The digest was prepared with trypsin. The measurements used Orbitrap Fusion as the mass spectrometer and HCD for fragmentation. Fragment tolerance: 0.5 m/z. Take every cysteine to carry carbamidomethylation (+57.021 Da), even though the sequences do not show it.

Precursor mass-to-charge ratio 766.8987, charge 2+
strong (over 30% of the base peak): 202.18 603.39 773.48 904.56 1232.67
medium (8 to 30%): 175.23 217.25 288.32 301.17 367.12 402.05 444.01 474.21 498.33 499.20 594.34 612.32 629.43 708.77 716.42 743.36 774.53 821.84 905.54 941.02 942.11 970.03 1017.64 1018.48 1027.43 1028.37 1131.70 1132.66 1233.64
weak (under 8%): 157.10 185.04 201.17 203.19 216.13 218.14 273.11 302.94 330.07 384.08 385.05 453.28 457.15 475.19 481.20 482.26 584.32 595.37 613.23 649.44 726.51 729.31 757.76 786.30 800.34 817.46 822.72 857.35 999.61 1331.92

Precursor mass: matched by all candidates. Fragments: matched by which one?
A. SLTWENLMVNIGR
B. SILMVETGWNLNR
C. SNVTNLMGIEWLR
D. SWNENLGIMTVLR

C

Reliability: 99%
Ion assignments: 175.23 is y1, 288.32 is y2, 474.21 is y3, 603.39 is y4, 716.42 is y5, 773.48 is y6, 904.56 is y7, 1017.64 is y8, 1131.70 is y9, 1232.67 is y10, 1331.92 is y11, 202.18 is b2, 301.17 is b3, 629.43 is b6, 817.46 is b8, 157.10 is y1-H2O, 444.01 is y7-H2O 2+, 999.61 is y8-H2O, 185.04 is b2-NH3, 498.33 is b5-H2O, 499.20 is b5-NH3, 612.32 is b6-NH3, 743.36 is b7-NH3, 800.34 is b8-NH3, 273.11 is a3, 475.19 is y3 isotope, 613.23 is b6-NH3 isotope, 774.53 is y6 isotope, 905.54 is y7 isotope, 1018.48 is y8 isotope, 1132.66 is y9 isotope, 1233.64 is y10 isotope